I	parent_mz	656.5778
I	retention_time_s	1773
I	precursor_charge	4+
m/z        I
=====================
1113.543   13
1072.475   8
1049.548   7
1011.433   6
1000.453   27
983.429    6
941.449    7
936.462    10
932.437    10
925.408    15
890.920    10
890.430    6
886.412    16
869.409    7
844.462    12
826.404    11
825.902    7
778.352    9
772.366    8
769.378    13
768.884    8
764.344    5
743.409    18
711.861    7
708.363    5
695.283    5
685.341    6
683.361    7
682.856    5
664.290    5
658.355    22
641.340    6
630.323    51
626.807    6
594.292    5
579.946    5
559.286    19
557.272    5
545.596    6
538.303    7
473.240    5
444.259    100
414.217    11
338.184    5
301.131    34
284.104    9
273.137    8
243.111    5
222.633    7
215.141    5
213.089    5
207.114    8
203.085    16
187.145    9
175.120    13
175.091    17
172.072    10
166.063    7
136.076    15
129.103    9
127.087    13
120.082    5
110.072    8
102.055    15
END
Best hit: YHLNIHKDTELGDNETIADPTAR (prob. 99%)
Modified residues: none
Molecular formula: C112H175N33O40
Calculated monoisotopic mass: 2622.2674 Da
Bonds covered: 12 of 22
Neutral mass: 2622.282 Da
Peak annotations: E immonium = 102.055, H immonium = 110.072, Y immonium = 136.076, y1 = 175.120, TI-CO internal = 187.145, DP internal = 213.089, TI internal = 215.141, y4²⁺ = 222.633, a2 = 273.137, b2 = 301.131, b3 = 414.217, y4 = 444.259, y5 = 559.286, y6 = 630.323, b5 = 641.340, b11²⁺ = 682.856, b11²⁺+i = 683.361, y7 = 743.409, b13²⁺ = 768.884, b14²⁺ = 825.902, b14²⁺+i = 826.404, y8 = 844.462, b15²⁺ = 890.430, b16-NH3²⁺ = 932.437

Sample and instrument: The material is from Saccharomyces cerevisiae. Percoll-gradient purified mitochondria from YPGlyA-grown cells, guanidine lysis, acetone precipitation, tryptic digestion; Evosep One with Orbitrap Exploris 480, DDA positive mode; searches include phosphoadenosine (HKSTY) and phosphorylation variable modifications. Conditions of this sample: material: mitochondria; genotype: fmp40 deletion; method: Orbitrap Exploris 480, DDA positive mode. Proteins were digested with trypsin. Spectra were acquired by HCD fragmentation.